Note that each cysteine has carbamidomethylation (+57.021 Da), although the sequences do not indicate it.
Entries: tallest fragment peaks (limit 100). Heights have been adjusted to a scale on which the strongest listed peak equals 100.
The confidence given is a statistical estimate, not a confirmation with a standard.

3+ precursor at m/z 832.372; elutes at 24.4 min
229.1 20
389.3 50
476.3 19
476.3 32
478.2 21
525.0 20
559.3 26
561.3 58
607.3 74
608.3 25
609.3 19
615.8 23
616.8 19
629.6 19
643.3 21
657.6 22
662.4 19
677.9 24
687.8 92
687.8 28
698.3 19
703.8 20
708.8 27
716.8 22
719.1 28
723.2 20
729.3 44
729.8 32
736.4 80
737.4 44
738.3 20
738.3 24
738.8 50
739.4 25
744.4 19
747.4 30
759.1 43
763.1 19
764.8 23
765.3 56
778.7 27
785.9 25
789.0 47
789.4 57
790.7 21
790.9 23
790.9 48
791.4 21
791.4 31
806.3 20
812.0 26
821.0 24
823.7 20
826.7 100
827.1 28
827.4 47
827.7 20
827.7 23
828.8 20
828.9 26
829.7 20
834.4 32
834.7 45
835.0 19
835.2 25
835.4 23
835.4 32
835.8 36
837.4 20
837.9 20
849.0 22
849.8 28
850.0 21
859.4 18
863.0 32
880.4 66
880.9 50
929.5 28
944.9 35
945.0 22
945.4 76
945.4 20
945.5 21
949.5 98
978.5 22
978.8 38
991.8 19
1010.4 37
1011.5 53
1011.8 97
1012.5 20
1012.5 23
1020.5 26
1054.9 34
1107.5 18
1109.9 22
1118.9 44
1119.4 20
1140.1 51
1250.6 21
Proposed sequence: SGERAVEEEEEETANVEMSEKL
Estimated probability: 0.99
PTMs: none; Formula: C100H163N27O45S; Calculated monoisotopic mass: 2494.1017 Da; Explained intensity: 32%; Protein's organism: Homo sapiens; Residues the ladder does not order: S1-E7
Fragment matches: precursor-H2O+++ (826.7), y8 (949.5), b12++ (687.8), y6 (736.4), b17++ (945.4), y5 (607.3), b16++ (880.4), y10++ (561.3), y3 (389.3), b21+++ (789.0), y6 iso1 (737.4), b20++ (1118.9), b7 (729.3), b18++ (1010.4), y4 (476.3), y7 (835.4), y9 (1020.5), y5 iso1 (608.3), y11 (1250.6)

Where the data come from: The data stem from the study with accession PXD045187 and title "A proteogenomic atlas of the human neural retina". The sample comes from Homo sapiens. Conditions of this sample: material: neural retina; clinical group: healthy (no visual impairment). Proteolysis was carried out with chymotrypsin. Instrument = timsTOF Pro 2. Fragments were measured at unit resolution, so match them within 0.5 m/z.